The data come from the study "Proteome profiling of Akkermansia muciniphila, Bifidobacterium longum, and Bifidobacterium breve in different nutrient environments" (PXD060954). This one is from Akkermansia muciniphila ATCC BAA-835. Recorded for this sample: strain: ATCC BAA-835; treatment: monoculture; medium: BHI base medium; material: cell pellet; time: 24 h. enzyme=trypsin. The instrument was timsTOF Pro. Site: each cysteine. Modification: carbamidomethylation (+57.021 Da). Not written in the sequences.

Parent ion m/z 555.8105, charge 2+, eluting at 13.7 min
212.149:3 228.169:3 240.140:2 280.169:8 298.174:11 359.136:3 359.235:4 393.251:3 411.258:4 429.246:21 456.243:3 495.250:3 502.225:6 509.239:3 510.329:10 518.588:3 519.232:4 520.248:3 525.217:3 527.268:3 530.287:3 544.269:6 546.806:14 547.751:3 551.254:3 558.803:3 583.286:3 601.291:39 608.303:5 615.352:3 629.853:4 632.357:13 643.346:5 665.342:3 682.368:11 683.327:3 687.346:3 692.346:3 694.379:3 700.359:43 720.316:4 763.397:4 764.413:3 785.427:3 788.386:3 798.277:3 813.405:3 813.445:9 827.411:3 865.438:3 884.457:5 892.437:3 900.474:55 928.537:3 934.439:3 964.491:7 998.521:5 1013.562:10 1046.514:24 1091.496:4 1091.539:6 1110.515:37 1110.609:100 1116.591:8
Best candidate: PLSIVGDGPQK, 0.99
PTMs: none | Formula: C49H83N13O16 | Monoisotopic mass: 1109.6081 Da | Mass error: -1.5 ppm | Intensity explained: 61% | Bond coverage: 8 of 10 | From protein: Glycosyl transferase group 1 (Amuc_2088, B2UPL9) | Precursor neutral mass: 1109.606 Da | Order not shown by the fragments: G8-Q10
What each peak is: y4 (429.246) | y5 (544.269) | y6 (601.291) | y7 (700.359) | y8 (813.445) | y9 (900.474) | y10 (1013.562) | b3 (298.174) | b4 (411.258) | b5 (510.329) | b7 (682.368) | b10 (964.491) | y6-H2O (583.286) | y7-NH3 (683.327) | b3-H2O (280.169) | b4-H2O (393.251) | precursor-H2O++ (546.806) | precursor (1110.609)